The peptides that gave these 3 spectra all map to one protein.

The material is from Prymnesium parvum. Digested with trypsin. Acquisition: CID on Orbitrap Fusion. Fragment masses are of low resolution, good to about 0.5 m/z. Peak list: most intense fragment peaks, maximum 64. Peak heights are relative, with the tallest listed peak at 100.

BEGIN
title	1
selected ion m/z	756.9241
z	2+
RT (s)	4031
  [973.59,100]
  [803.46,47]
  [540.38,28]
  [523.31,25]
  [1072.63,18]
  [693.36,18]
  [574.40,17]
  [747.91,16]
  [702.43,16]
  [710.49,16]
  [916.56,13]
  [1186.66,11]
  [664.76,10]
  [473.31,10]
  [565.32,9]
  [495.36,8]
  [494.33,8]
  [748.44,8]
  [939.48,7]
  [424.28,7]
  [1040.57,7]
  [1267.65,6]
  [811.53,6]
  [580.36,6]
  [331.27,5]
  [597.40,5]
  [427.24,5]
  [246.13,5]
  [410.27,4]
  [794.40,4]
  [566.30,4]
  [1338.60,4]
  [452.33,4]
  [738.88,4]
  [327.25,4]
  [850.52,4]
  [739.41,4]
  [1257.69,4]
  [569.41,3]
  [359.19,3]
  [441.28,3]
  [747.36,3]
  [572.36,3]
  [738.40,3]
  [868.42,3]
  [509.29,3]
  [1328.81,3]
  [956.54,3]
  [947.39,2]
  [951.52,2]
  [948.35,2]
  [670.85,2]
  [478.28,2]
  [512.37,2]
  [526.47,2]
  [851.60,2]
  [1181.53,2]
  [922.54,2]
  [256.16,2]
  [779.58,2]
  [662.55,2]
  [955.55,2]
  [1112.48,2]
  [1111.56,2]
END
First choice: AIAANVGITQTNLAR
Match confidence: 99%
Peaks accounted for: [(973.59, "y9"), (803.46, "y7"), (540.38, "b6"), (523.31, "b6-NH3"), (1072.63, "y10"), (693.36, "b8-NH3"), (574.40, "y5"), (747.91, "prec-H2O++"), (702.43, "y6"), (710.49, "b8"), (916.56, "y8"), (1186.66, "y11"), (664.76, "y13++"), (473.31, "y4"), (939.48, "b10"), (424.28, "b5-NH3"), (1040.57, "b11"), (1267.65, "b13"), (811.53, "b9"), (580.36, "b7-NH3"), (597.40, "b7"), (246.13, "y2"), (794.40, "b9-NH3"), (327.25, "b4"), (1257.69, "y12"), (569.41, "a7"), (359.19, "y3"), (441.28, "b5"), (1328.81, "y13"), (956.54, "y9-NH3"), (512.37, "a6"), (922.54, "b10-NH3"), (256.16, "b3"), (955.55, "y9-H2O")]

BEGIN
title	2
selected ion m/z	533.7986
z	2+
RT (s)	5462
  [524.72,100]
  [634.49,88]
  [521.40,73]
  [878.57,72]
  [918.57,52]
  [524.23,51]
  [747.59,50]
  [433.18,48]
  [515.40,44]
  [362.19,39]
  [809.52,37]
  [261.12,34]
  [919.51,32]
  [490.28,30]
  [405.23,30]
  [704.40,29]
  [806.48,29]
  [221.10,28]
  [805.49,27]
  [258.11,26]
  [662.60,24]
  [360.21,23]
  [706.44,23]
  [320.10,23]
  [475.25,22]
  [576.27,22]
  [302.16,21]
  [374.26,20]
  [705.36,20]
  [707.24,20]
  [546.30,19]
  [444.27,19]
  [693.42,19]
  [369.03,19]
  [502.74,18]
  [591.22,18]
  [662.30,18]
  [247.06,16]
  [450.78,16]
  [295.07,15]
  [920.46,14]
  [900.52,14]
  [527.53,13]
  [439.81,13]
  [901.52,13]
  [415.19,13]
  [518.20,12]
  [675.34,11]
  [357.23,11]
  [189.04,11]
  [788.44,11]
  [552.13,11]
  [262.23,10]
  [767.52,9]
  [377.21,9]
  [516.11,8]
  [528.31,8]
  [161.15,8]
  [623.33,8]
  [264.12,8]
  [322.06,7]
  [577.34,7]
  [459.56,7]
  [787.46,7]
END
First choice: TSMILFLNK
Match confidence: 99%
Peaks accounted for: [(524.72, "prec-H2O++"), (634.49, "y5"), (521.40, "y4"), (878.57, "y7"), (747.59, "y6"), (433.18, "b4"), (261.12, "y2"), (806.48, "b7"), (320.10, "b3"), (302.16, "b3-H2O"), (374.26, "y3"), (546.30, "b5"), (693.42, "b6"), (439.81, "y7++"), (415.19, "b4-H2O"), (675.34, "b6-H2O"), (357.23, "y3-NH3"), (189.04, "b2"), (788.44, "b7-H2O"), (161.15, "a2")]

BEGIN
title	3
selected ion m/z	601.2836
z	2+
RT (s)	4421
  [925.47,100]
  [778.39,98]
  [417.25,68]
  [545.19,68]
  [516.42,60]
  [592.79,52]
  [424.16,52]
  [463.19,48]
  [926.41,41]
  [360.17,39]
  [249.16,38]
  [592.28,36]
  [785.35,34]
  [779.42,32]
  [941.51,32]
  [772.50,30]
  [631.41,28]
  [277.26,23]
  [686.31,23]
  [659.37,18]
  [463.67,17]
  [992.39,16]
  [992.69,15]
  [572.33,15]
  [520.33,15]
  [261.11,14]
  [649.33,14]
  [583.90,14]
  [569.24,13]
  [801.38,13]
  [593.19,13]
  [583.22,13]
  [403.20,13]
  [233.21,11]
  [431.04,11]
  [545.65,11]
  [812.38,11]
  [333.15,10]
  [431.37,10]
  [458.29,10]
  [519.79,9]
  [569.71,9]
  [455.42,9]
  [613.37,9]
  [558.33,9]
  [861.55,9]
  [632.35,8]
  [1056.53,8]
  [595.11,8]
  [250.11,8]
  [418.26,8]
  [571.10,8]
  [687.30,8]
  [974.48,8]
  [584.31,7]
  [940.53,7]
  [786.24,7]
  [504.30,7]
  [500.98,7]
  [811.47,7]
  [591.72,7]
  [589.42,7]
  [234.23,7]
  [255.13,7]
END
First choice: YLM[+15.9949]FDVGGQR
Match confidence: 99%
Peaks accounted for: [(925.47, "y8"), (778.39, "y7"), (417.25, "y4"), (516.42, "y5"), (424.16, "b3"), (463.19, "y8++"), (926.41, "y8 isotope"), (360.17, "y3"), (249.16, "a2"), (592.28, "prec-H2O++"), (785.35, "b6"), (779.42, "y7 isotope"), (631.41, "y6"), (277.26, "b2"), (686.31, "b5"), (519.79, "y9++"), (613.37, "y6-H2O"), (632.35, "y6 isotope"), (418.26, "y4 isotope"), (687.30, "b5 isotope"), (786.24, "b6 isotope")]

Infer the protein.
Uncharacterized protein (AB1Y20_019981, A0AB34JTT7).

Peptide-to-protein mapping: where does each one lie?
YLMFDVGGQR (196-205), TSMILFLNK (262-270), AIAANVGITQTNLAR (853-867).

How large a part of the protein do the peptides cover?
34 of its 876 residues (4%).